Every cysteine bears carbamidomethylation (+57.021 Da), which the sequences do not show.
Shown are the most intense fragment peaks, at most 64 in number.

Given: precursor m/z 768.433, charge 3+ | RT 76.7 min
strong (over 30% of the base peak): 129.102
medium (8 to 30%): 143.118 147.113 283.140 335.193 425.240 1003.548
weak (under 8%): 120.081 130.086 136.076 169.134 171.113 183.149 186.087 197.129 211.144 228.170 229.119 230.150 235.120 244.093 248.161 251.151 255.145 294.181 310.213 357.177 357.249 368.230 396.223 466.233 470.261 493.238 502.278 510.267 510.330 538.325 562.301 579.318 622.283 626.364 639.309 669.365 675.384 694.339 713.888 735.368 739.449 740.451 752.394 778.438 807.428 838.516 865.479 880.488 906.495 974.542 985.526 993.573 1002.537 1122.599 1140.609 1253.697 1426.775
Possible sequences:
1. AVKPGQLNEILHPVIDIMSTK [very strong]
Elemental formula: C103H175N27O30S
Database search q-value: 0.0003
Protein: Pyruvate, phosphate dikinase (TDE_0844, Q73PF5)
Taxon: Treponema denticola
Observed mass: 2302.277 Da
Order taken from the database: A1-V2, K3-I10
Explained peaks: 129.102 -> y1-H2O, 1003.548 -> y9, 283.140 -> internal-PGQ, 425.240 -> internal-PVID, 143.118 -> a2, 147.113 -> y1, 335.193 -> y3, 466.233 -> y4, 248.161 -> y2, 579.318 -> y5, 130.086 -> y1-NH3, 807.428 -> y7, 639.309 -> internal-PGQLNE, 1140.609 -> y10, 538.325 -> internal-PVIDI, 357.177 -> internal-LNE, 396.223 -> b8-NH3²⁺, 694.339 -> y6, 171.113 -> b2, 906.495 -> y8, 510.267 -> internal-PGQLN, 310.213 -> internal-PVI, 669.365 -> internal-PVIDIM, 1122.599 -> y10-H2O, 470.261 -> internal-LNEI, 1253.697 -> y11, 675.384 -> y12-NH3²⁺, 230.150 -> y2-H2O, 502.278 -> y9²⁺

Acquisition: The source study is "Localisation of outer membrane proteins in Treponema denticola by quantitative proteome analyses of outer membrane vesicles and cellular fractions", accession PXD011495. Sample organism: Treponema denticola ATCC 35405. The sample: strain: ATCC 35405. The proteins had been digested by trypsin. The mass spectrometer used was Q Exactive, with HCD as the fragmentation method.